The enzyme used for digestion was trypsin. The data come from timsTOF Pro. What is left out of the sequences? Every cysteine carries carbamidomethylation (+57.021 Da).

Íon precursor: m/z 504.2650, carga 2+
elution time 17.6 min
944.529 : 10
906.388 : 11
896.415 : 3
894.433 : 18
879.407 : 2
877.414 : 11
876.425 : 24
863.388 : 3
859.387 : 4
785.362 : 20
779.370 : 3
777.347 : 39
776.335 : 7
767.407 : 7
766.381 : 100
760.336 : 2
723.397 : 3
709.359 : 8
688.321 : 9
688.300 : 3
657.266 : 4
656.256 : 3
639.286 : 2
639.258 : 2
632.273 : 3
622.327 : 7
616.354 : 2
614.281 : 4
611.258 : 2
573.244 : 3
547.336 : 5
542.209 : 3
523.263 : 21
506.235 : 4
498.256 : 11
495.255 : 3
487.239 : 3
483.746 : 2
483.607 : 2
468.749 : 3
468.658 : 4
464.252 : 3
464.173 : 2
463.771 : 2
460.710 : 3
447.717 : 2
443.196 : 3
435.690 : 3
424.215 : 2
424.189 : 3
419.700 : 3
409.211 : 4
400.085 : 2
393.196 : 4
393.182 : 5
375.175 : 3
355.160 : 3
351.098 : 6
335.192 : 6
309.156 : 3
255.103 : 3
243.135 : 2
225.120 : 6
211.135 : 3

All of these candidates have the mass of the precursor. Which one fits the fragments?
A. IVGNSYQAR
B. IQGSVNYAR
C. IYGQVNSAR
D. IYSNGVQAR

Answer: B
Matching b and y ions: 2 for A, 7 for B, 2 for C and 2 for D.

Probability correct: 0.99
Peaks accounted for: 409.211 is y(3), 523.263 is y(4), 622.327 is y(5), 709.359 is y(6), 766.381 is y(7), 894.433 is y(8), 447.717 is y(8)++, 506.235 is y(4)-NH3, 375.175 is y(7)-NH3++, 876.425 is y(8)-H2O, 877.414 is y(8)-NH3, 225.120 is b(2)-NH3, 495.255 is parent-H2O++